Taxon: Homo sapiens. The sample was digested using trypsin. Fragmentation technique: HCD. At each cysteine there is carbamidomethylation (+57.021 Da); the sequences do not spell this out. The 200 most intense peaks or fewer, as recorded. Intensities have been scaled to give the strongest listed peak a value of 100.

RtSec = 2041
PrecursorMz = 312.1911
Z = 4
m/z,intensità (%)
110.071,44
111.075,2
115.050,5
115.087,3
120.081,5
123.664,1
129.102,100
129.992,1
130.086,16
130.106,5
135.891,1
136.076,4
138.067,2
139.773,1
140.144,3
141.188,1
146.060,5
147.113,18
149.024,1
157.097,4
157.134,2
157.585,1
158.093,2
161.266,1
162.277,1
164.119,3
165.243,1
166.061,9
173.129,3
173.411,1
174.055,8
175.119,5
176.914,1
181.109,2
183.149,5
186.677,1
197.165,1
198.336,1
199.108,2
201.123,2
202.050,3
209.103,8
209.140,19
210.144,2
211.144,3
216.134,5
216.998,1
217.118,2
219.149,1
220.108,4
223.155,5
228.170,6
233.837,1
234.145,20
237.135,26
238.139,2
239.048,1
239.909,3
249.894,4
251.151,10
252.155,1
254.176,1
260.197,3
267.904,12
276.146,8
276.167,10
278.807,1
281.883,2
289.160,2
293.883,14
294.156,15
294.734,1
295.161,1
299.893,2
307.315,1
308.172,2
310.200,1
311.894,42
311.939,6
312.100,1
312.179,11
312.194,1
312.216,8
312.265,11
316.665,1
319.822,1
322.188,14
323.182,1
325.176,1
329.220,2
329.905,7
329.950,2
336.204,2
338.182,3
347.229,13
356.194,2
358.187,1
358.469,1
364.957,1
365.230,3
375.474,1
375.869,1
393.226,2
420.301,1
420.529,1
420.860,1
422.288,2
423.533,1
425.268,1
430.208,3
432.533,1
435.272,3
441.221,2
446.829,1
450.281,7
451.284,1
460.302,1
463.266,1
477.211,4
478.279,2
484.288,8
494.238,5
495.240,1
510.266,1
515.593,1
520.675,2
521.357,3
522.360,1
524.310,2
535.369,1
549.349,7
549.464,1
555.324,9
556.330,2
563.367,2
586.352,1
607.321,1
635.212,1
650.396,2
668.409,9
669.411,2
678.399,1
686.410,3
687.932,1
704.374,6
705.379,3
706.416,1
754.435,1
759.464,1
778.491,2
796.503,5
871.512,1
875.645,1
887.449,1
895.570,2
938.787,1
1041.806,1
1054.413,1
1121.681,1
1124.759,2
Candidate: GGVHVKLAHLSK (confident)
Mods: none
Chemical formula: C56H96N18O14
Theoretical neutral mass: 1244.7353 Da
Precursor mass error: -0.0 ppm
Annotation: [(147.11, "y1"), (234.15, "y2"), (347.23, "y3"), (484.29, "y4"), (555.32, "y5"), (668.41, "y6"), (796.50, "y7"), (895.57, "y8"), (115.05, "b2"), (129.10, "y1-H2O"), (130.09, "y1-NH3"), (216.13, "y2-H2O"), (217.12, "y2-NH3"), (329.22, "y3-H2O"), (650.40, "y6-H2O"), (778.49, "y7-H2O"), (586.35, "y11-NH3^2+"), (312.19, "precursor^4+"), (294.16, "int. GVH"), (322.19, "int. LAH"), (336.20, "int. VHV"), (338.18, "int. HLS"), (365.23, "int. HVK"), (393.23, "int. GVHV"), (435.27, "int. LAHL"), (450.28, "int. KLAH"), (110.07, "imm. H"), (111.08, "imm. H 13C"), (130.11, "y1-H2O 13C"), (295.16, "int. GVH 13C"), (451.28, "int. KLAH 13C"), (556.33, "y5 13C"), (669.41, "y6 13C")]